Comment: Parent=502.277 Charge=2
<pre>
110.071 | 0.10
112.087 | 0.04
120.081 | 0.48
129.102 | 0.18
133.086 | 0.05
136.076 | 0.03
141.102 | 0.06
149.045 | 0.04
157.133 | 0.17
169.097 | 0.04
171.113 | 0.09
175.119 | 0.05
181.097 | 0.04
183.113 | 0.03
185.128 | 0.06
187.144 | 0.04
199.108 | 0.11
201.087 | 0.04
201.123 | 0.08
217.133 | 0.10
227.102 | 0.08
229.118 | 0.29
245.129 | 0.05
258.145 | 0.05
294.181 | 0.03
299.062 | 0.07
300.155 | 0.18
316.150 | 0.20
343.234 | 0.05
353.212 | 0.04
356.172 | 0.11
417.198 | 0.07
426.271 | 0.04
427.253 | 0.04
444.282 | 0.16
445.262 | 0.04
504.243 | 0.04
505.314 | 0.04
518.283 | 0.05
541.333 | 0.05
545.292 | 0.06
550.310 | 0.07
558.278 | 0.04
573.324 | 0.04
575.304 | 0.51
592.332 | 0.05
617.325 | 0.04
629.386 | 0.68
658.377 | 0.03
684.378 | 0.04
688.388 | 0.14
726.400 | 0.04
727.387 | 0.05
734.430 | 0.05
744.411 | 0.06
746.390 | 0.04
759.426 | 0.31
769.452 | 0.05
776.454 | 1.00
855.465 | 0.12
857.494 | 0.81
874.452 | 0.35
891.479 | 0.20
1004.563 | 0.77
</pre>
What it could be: {"FPTIKTPEA": 0.99}
Share of listed intensity explained: 15%
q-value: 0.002
Measured neutral mass: 1002.539 Da
What each peak is: imm(F) 120.081; y2-H2O 201.087; a2 217.133; b2 245.129; b5++ 294.181; y3 316.150; y4 417.198; y5 545.292; y6 658.377; y7 759.426

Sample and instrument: Sampled organism(s): Homo sapiens. The sample: material: lung tumor tissue; clinical group: non-small cell lung carcinoma; extract: MHC class I immunoprecipitation (W6/32), eluted peptides. The workflow contained no protease digestion step. What were the spectra measured on? orbitrap.